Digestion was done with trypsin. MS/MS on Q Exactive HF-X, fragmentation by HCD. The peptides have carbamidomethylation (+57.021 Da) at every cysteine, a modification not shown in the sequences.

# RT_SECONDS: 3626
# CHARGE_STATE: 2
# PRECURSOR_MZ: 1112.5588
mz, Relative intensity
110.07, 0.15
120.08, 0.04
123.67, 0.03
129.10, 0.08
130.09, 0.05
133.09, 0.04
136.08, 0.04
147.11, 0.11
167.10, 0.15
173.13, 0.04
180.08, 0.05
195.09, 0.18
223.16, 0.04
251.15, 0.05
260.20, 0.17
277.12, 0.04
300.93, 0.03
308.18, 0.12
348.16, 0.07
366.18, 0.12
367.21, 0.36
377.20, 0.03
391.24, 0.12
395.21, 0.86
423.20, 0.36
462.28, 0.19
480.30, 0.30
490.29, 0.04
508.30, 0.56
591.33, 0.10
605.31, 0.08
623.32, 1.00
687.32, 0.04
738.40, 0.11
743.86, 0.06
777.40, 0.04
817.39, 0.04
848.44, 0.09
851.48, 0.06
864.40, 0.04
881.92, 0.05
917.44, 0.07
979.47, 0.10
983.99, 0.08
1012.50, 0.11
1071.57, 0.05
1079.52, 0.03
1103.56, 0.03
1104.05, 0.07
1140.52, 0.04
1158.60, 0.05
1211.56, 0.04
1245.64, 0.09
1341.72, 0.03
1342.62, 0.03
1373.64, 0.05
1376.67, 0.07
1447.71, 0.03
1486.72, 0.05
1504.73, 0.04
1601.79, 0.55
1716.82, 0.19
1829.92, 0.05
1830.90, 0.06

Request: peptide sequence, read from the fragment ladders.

The precursor appears at m/z 1112.5588 with charge 2+; its neutral mass is 2223.103 Da.

Starting from water plus a proton (19.018), the y series reads from the C-terminus:
y1 147.11: +128.09 = K
y2 260.20: +113.09 = L/I
y3 391.24: +131.04 = M
y4 462.28: +71.04 = A
y5 591.33: +129.05 = E
y6 738.40: +147.07 = F
y7 851.48: +113.08 = L/I
y9 1071.57: +220.09 = a gap consistent with G + Y
y10 1158.60: +87.03 = S
y11 1245.64: +87.04 = S
y12 1376.67: +131.03 = M
y13 1447.71: +71.04 = A
y14 1504.73: +57.02 = G
y15 1601.79: +97.06 = P
y16 1716.82: +115.03 = D
Subtracting the last y ion from MH+: 507.29 = a gap of unknown composition

b series, reading in from the N-terminus, initial value a proton (1.007):
b? 395.21: +394.20 = a gap of unknown composition
b? 508.30: +113.09 = L/I
b? 623.32: +115.02 = D
b? 777.40: +154.08 = a gap consistent with G + P
b? 848.44: +71.04 = A
b? 979.47: +131.03 = M
b? 1373.64: +394.17 = a gap of unknown composition
b? 1486.72: +113.08 = L/I

These steps get as far as <394.20>LDPGAMSS<220.09>LFEAMLK, leaving the gaps open. I and L are not distinguished.

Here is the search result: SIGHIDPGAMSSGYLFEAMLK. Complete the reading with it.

394.20: SIGH, 394.196 by calculation
220.09: GY, 220.085 by calculation
Whole peptide: calculated 2223.070 Da, measured 2223.103.

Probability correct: 0.99
Peak assignments: 623.32 (b6+), 395.21 (b4+), 508.30 (b5+), 1601.79 (y15+), 423.20 (int(GHID)), 367.21 (a4+), 480.30 (a5+), 462.28 (y4+), 1716.82 (y16+), 195.09 (int(GH)), 260.20 (y2+), 110.07 (imm H), 167.10 (int(GH-CO)), 308.18 (int(IGH)), 366.18 (int(HID)), 391.24 (y3+), 147.11 (y1+), 1012.50 (y19++), 738.40 (y6+), 591.33 (y5+), 979.47 (b10+), 1245.64 (y11+), 848.44 (b9+), 129.10 (y1-H2O+), 983.99 (y18++), 605.31 (b6-H2O+), 1376.67 (y12+), 1104.05 (precursor-NH3++), 348.16 (int(FEA)), 917.44 (b18++), 743.86 (b15++), 851.48 (y7+), 1373.64 (b14+), 881.92 (b17++), 1486.72 (b15+), 130.09 (y1-NH3+), 1071.57 (y9+), 251.15 (int(HI)), 1158.60 (y10+), 277.12 (int(FE)), 687.32 (b14++), 120.08 (imm F), 817.39 (b16++), 1504.73 (y14+), 136.08 (imm Y), 173.13 (a2+), 223.16 (int(HI-CO)), 777.40 (b8+), 377.20 (b4-H2O+), 1103.56 (precursor-H2O++), 1447.71 (y13+)